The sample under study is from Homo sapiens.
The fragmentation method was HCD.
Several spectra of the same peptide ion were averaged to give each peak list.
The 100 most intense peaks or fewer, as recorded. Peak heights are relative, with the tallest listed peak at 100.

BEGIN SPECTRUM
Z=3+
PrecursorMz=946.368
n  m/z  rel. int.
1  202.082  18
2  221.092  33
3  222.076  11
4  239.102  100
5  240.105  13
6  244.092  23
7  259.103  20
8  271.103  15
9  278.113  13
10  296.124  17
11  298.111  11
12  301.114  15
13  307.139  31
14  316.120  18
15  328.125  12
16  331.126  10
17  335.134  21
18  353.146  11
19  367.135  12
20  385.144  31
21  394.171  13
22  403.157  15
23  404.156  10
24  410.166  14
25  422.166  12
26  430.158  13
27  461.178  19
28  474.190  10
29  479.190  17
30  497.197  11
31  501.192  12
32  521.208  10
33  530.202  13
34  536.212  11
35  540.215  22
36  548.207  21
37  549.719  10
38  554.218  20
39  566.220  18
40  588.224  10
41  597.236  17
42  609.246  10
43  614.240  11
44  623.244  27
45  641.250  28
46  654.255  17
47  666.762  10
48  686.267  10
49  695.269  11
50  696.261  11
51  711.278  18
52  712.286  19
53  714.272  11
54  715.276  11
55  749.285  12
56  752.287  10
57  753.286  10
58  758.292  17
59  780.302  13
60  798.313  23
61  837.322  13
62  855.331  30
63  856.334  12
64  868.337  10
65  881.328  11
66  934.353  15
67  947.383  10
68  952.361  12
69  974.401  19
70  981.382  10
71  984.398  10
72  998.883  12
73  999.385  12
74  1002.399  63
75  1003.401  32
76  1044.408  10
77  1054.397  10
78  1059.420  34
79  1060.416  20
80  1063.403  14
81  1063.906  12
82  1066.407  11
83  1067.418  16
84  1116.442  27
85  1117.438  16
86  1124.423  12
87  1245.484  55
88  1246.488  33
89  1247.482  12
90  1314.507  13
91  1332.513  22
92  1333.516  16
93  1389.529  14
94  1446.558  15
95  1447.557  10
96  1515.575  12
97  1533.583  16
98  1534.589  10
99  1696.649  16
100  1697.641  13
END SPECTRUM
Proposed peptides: {"GGSGGSHGGGSGFGGESGGSYGGGEEASGSGGGYG": "99%"}
Theoretical neutral mass: 2836.0829 Da; Intensity explained: 78%; Backbone bonds with an ion: 29 of 34
Ion assignments:
202.082,b3
221.092,y2-H2O
239.102,y2
240.105,y2 13C
244.092,int(GGE)
259.103,b4
278.113,y3-H2O
296.124,y3
298.111,b5-H2O
301.114,int(GGGE)
316.120,b5
331.126,int(GGES)
335.134,y4-H2O
353.146,y4
385.144,b6-H2O
403.157,b6
410.166,y5
479.190,y6-H2O
497.197,y6
521.208,b14-H2O++
536.212,y7-H2O
540.215,b7
549.719,b15-H2O++
554.218,y7
597.236,b8
614.240,b16-H2O++
623.244,b16++
641.250,y8
654.255,b9
666.762,b17++
686.267,b18-H2O++
695.269,b18++
711.278,b10
712.286,y9
758.292,b20-H2O++
780.302,b11-H2O
798.313,b11
837.322,b12-H2O
855.331,b12
856.334,b12 13C
868.337,b22-H2O++
934.353,b24++
952.361,y11-H2O
974.401,a13
984.398,b13-H2O
998.883,b25++
999.385,b25++ 13C
1002.399,b13
1003.401,b13 13C
1054.397,b26-H2O++
1059.420,b14
1060.416,b14 13C
1063.403,b26++
1063.906,b26++ 13C
1066.407,y13-H2O
1116.442,b15
1117.438,b15 13C
1245.484,b16
1246.488,b16 13C
1247.482,b16 13C2
1314.507,b17-H2O
1332.513,b17
1333.516,b17 13C
1389.529,b18
1446.558,b19
1447.557,b19 13C
1515.575,b20-H2O
1533.583,b20
1534.589,b20 13C
1696.649,b21
1697.641,b21 13C